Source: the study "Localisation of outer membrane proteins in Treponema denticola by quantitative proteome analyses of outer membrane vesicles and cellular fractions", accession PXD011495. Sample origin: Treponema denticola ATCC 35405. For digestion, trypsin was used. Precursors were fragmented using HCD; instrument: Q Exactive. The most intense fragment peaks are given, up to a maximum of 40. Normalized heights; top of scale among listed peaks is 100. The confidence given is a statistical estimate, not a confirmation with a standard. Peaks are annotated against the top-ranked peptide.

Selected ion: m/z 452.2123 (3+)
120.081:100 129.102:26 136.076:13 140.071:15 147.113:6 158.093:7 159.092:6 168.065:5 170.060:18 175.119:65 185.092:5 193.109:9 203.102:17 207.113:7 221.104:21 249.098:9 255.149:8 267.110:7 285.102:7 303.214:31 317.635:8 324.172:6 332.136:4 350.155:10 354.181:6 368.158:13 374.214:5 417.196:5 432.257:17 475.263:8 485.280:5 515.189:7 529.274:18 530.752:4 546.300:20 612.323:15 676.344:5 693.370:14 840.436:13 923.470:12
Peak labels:
- imm. F, 120.081
- y1-NH3, 158.093
- y1, 175.119
- a2, 203.102
- b4-H2O 2+, 249.098
- internal EH, 267.110
- internal HM(+15.99), 285.102
- y2, 303.214
- b3, 368.158
- y3, 432.257
- b4, 515.189
- y4-NH3, 529.274
- y4, 546.300
- y5-NH3, 676.344
- y5, 693.370
- y6, 840.436
- y7-CH4SO, 923.470
Assignment: TEHM(+15.99)FFNEKR
Est. probability: 99%
Mods: oxidation on M4; Calculated monoisotopic mass: 1353.6136 Da; Backbone bonds with an ion: 7 of 9; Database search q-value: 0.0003; Taxon: Treponema denticola; Observed mass: 1353.615 Da